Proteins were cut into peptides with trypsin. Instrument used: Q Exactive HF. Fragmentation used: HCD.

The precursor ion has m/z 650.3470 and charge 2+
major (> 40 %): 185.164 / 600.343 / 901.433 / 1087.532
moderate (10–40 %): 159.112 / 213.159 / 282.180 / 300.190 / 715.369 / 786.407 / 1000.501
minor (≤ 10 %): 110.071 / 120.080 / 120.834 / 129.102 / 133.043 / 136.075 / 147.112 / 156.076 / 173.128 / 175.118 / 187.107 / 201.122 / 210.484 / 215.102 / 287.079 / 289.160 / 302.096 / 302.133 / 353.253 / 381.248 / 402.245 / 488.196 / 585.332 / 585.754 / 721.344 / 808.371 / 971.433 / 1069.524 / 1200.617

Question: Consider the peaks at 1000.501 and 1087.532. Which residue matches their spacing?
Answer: The gap is 87.031, which matches serine (S), residue mass 87.032.

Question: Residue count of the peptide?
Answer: A total of 13 residues.

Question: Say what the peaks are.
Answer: y(1) 175.118, y(3) 289.160, y(4) 402.245, y(6) 600.343, y(7) 715.369, y(8) 786.407, y(9) 901.433, y(10) 1000.501, y(11) 1087.532, y(12) 1200.617, b(2) 213.159, b(3) 300.190, y(11)-H2O 1069.524, b(3)-H2O 282.180, b(4)-H2O 381.248, a(2) 185.164, int SV-CO 159.112, int LS-CO 173.128, int SV 187.107, int LS 201.122, int VD 215.102, int DAD 302.096, int SVD 302.133

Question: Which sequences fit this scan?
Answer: VLSVDADPTLGGR (prob. 0.99)

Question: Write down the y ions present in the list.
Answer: y1, y3, y4, y6, y7, y8, y9, y10, y11 and y12.